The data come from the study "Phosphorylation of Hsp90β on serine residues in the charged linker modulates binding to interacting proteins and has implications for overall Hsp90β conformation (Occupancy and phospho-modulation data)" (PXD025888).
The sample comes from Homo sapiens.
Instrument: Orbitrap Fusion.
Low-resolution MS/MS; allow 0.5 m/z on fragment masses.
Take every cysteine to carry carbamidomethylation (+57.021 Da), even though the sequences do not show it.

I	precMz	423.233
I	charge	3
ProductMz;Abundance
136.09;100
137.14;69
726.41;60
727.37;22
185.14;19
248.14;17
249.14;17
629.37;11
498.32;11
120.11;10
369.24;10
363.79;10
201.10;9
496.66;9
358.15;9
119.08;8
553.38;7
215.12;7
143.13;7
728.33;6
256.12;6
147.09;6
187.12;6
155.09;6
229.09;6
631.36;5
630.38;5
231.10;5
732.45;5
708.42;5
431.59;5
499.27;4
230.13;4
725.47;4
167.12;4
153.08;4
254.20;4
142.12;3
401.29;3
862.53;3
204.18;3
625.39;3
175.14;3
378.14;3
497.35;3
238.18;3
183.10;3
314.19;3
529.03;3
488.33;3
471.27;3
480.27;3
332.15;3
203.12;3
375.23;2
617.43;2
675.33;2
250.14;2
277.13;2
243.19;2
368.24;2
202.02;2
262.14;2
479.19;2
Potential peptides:
- YLEK(+8.01)PMEIAR(+10.01), 0.99
Molecular formula: C44[13C]12H92N8[15N]6O16S
Protein: Signal transducer and activator of transcription 3 (STAT3, P40763)
Taxon: Homo sapiens
Measured neutral mass: 1266.677 Da
Residues the ladder does not order: Y1-L2
Peak identities: 136.09 is imm(Y); 167.12 is y1-18; 185.14 is y1; 238.18 is y2-18; 256.12 is y2; 277.13 is b2; 363.79 is y6^2+; 369.24 is y3; 480.27 is y4-18; 496.66 is y8^2+; 498.32 is y4; 499.27 is y4 isotope; 629.37 is y5; 630.38 is y5 isotope; 726.41 is y6; 727.37 is y6 isotope; 862.53 is y7